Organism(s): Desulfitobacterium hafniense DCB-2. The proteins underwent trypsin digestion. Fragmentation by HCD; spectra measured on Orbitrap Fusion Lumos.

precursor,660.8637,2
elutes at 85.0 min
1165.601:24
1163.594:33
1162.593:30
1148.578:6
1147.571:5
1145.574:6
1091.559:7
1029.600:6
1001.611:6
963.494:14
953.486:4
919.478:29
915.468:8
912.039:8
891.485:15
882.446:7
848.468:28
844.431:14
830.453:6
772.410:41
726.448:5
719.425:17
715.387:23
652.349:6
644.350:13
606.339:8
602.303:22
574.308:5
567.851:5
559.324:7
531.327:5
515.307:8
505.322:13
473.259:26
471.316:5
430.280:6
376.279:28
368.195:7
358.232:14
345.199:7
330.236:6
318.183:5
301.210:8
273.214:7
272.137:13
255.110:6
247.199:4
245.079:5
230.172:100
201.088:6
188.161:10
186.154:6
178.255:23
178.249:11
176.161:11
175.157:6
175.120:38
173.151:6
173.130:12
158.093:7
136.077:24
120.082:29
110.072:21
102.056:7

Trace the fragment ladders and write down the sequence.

The 2+ precursor ion, m/z 660.8637, has neutral mass 1319.713 Da.

y-ion series, C-terminus onward, starting at 19.018 (water plus a proton):
y1 175.120: +156.102 = R
y 606.339: +431.219 = an open gap
y 719.425: +113.086 = L/I
y 848.468: +129.043 = E
y 963.494: +115.026 = D
Taking the last y ion from MH+ leaves 357.23 = Q with the terminal +229.16

Reading the b ions from the N-terminus, with a proton (1.007) as the start:
b1 358.232: +357.225 = Q with the terminal +229.16
b2 473.259: +115.027 = D
b3 602.303: +129.044 = E
b4 715.387: +113.084 = L/I
b5 772.410: +57.023 = G
b6 919.478: +147.068 = F
Last b ion to MH+ minus water: 383.23 = an open gap

Between the cleavages of b 919.478 and y 175.120, by the precursor mass: 227.13 = a gap that may be A + R, or L/I + N, or Q + V (this step gives no order)

These steps get as far as [+229.1629]-QDELGF[227.13 Da]R, leaving the gaps open. L is written for L/I.

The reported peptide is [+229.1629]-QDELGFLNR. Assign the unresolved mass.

The gap of 227.13 is LN, calculated 227.127.
Total: 1319.704 Da calculated, 1319.713 Da from the precursor.

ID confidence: 0.99
Identified fragments:
mz,ion
102.056,Imm-E
120.082,Imm-F
158.093,y1-NH3
175.120,y1
230.172,intact tag
272.137,y2-NH3
318.183,LGF internal
330.236,a1
358.232,b1
473.259,b2
574.308,a3
602.303,b3
606.339,y5
652.349,prec-NH3^2
715.387,b4
719.425,y6
772.410,b5
830.453,y7-H2O
848.468,y7
891.485,a6
919.478,b6
963.494,y8
Further peaks fit a co-eluting peptide: [+229.1629]-VEGEAEAIADAHEALAR, 3+, precursor 661.02. Ions: y4 430.280, b3 515.307, y5 559.324, b4 644.350, b6 844.431, y8 882.446, b7 915.468, y9 953.486